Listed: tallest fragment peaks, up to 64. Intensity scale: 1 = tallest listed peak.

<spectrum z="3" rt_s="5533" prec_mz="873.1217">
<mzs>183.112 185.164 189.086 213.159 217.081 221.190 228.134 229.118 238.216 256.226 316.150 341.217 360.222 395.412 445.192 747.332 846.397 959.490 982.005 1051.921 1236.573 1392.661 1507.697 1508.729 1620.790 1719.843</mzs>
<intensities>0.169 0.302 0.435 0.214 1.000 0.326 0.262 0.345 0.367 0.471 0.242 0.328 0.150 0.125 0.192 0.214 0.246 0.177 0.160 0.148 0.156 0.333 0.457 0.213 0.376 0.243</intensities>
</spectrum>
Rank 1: SEVELVQIVIDGVNYLVDC[Nethylmaleimide]EKK
Confidence: near certain
Not ruled out: none
Modified residues: N-ethylmaleimide on C19
Error: +2.9 ppm
Bonds covered: 11 of 21
Source protein: Creatine kinase S-type, mitochondrial (Ckmt2, P09605)
Taxon: Rattus norvegicus
Peak assignments:
ion	m/z
y5+	747.332
y6+ +V	846.397
y7+ +L	959.490
y9+ +NY	1236.573
y11+ +GV	1392.661
y12+ +D	1507.697
y13+ +I	1620.790
y14+ +V	1719.843
b2+ +SE	217.081
b3+ +V	316.150
b4+ +E	445.192
a2+	189.086
internal LV-CO	185.164
internal LV	213.159
internal VQ	228.134
internal EV	229.118
internal LVQ	341.217

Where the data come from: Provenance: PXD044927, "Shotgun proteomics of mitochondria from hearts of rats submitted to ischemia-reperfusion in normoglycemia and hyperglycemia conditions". The sample was taken from Rattus norvegicus. Experimental condition: material: cardiac mitochondria; treatment: ex vivo ischemia-reperfusion; medium: hyperglycemic Krebs-Henseleit buffer. Proteins were cut into peptides with trypsin. Instrument: Q Exactive HF.